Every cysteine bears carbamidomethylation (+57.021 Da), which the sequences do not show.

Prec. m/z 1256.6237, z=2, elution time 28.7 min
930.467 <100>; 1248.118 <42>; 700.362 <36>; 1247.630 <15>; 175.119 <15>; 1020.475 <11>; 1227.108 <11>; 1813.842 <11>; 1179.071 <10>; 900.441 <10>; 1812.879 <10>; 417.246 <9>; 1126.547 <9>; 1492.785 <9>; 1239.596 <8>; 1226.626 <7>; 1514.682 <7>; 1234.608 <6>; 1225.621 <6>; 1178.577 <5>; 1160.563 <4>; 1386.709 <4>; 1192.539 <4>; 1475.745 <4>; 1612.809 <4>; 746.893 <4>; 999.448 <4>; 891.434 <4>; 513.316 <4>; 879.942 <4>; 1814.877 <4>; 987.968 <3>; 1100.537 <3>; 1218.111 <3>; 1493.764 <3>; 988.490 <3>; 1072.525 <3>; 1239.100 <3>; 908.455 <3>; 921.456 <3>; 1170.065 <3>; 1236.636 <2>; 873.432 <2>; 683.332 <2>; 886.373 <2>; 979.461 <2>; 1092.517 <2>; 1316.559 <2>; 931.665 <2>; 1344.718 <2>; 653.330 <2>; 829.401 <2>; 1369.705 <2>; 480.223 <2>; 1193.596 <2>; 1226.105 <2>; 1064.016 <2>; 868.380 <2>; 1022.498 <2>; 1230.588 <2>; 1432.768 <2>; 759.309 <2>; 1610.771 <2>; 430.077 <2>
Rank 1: VGGVGPADTHEPLRPEAEPGELER (confidence 99%)
Monoisotopic mass: 2511.2354 Da
Precursor error: -1.0 ppm
Explained intensity: 74%
Neutral mass: 2511.233 Da
Fragment matches:
930.467 <100> <y16^2>; 1248.118 <42> <precursor-17^2>; 700.362 <36> <y6>; 1247.630 <15> <precursor-18^2>; 175.119 <15> <y1>; 1020.475 <11> <b11>; 1227.108 <11> <?>; 1813.842 <11> <?>; 1179.071 <10> <y22^2 isotope>; 900.441 <10> <y8>; 1812.879 <10> <b18>; 417.246 <9> <y3>; 1126.547 <9> <y10>; 1492.785 <9> <y13>; 1239.596 <8> <?>; 1226.626 <7> <?>; 1514.682 <7> <?>; 1234.608 <6> <?>; 1225.621 <6> <?>; 1178.577 <5> <y22^2>; 1160.563 <4> <b23-18^2>; 1386.709 <4> <b14>; 1192.539 <4> <?>; 1475.745 <4> <y13-17>; 1612.809 <4> <b16>; 746.893 <4> <y13^2>; 999.448 <4> <?>; 891.434 <4> <b10>; 513.316 <4> <?>; 879.942 <4> <y15^2>; 1814.877 <4> <?>; 987.968 <3> <y17^2>; 1100.537 <3> <y20^2>; 1218.111 <3> <?>; 1493.764 <3> <?>; 988.490 <3> <?>; 1072.525 <3> <?>; 1239.100 <3> <?>; 908.455 <3> <?>; 921.456 <3> <y16-18^2>; 1170.065 <3> <y22-17^2>; 1236.636 <2> <?>; 873.432 <2> <b10-18>; 683.332 <2> <y6-17>; 886.373 <2> <?>; 979.461 <2> <y17-17^2>; 1092.517 <2> <?>; 1316.559 <2> <?>; 931.665 <2> <?>; 1344.718 <2> <?>; 653.330 <2> <b8>; 829.401 <2> <y7>; 1369.705 <2> <b14-17>; 480.223 <2> <?>; 1193.596 <2> <?>; 1226.105 <2> <?>; 1064.016 <2> <?>; 868.380 <2> <?>; 1022.498 <2> <?>; 1230.588 <2> <?>; 1432.768 <2> <?>; 759.309 <2> <?>; 1610.771 <2> <?>; 430.077 <2> <?>

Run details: Experimental condition: run type: standard. The spectra were recorded with HCD fragmentation. Sample: chemically synthesised peptides.